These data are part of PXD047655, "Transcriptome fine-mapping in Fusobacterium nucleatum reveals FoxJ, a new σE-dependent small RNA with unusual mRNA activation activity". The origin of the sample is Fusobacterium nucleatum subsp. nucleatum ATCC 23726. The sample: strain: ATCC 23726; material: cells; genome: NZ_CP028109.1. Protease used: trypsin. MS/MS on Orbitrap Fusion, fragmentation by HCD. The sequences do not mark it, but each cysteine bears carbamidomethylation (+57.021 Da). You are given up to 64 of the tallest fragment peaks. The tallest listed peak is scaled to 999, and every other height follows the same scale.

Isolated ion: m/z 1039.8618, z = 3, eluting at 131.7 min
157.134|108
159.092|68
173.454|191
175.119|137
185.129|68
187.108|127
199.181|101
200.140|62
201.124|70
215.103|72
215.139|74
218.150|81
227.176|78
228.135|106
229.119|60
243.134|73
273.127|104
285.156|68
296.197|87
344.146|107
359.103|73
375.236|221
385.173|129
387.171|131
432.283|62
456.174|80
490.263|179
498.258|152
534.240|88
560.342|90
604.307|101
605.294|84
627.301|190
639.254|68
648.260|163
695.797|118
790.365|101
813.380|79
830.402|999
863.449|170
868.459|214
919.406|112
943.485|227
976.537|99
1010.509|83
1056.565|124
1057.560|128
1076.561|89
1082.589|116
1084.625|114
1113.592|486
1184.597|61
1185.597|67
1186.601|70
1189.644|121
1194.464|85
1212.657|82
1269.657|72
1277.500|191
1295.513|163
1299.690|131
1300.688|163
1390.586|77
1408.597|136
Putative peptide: AIPGTEIEYECDTLLLSVGLIPENDISR - 90%
Chemical formula: C136H221N33O48S
Error: +1.5 ppm
Intensity explained: 45%
Cleavages seen: 11 of 27
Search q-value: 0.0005
Source protein: Pyridine nucleotide-disulfide oxidoreductase (HMPREF0397_0780, D5RC45)
Position in protein: 238-265
Protein's organism: Fusobacterium nucleatum
Precursor neutral mass: 3116.564 Da
Annotation:
* 830.402 = y7
* 1113.592 = y10
* 943.485 = y8
* 375.236 = y3
* 627.301 = int. PGTEIE
* 490.263 = y4
* 1300.688 = y12+i
* 498.258 = int. PGTEI
* 175.119 = y1
* 1299.690 = y12
* 385.173 = int. PGTE
* 1057.560 = y9+i
* 1056.565 = y9
* 157.134 = a2
* 604.307 = y5
* 1212.657 = y11
* 456.174 = int. PEND
* 813.380 = y7-NH3
* 185.129 = b2